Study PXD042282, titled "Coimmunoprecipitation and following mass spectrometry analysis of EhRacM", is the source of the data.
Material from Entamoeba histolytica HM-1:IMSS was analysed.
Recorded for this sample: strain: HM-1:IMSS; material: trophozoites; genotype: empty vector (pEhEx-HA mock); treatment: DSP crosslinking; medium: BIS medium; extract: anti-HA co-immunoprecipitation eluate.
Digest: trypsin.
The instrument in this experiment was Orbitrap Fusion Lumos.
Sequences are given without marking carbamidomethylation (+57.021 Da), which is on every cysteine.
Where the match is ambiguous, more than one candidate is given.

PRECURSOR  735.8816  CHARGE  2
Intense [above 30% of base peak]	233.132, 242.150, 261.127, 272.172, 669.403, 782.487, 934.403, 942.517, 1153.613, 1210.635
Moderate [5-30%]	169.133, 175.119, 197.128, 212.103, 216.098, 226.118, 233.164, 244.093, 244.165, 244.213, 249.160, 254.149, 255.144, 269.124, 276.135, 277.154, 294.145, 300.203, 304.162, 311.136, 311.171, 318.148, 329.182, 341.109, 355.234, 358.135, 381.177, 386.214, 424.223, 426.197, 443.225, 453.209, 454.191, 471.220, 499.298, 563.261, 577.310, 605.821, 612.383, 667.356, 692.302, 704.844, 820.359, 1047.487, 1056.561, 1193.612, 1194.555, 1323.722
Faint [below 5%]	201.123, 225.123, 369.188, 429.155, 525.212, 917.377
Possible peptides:
#1 M[+15.9949]IGPNCLGIINPR [secure]
Modified residues: oxidation on M1
Formula: C62H107N19O18S2
Monoisotopic mass: 1469.7483 Da
Precursor mass error: +0.2 ppm
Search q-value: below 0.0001
From protein: Acetyl-CoA synthetase, putative (EHI_178960, C4LUV9)
Residues: 125-137
Taxon: Entamoeba histolytica
Residues whose order the peaks leave open: none
Assigned peaks:
m/z 175.119: y1
m/z 272.172: y2
m/z 386.214: y3
m/z 499.298: y4
m/z 612.383: y5
m/z 669.403: y6
m/z 782.487: y7
m/z 942.517: y8
m/z 1056.561: y9
m/z 1153.613: y10
m/z 577.310: y10^2+
m/z 1210.635: y11
m/z 605.821: y11^2+
m/z 1323.722: y12
m/z 261.127: b2
m/z 318.148: b3
m/z 255.144: y2-NH3
m/z 369.188: y3-NH3
m/z 1193.612: y11-NH3
m/z 197.128: b2-CH4SO
m/z 254.149: b3-CH4SO
m/z 233.132: a2
m/z 212.103: internal PN
m/z 269.124: internal GPN
m/z 429.155: internal GPNC
Looks chimeric with: LYFLNQEECVR, 2+, precursor 735.86. Ions: b2 277.154, b3 424.223, y4 563.261, y5 692.302, y6 820.359, y7 934.403, y8 1047.487, y9 1194.555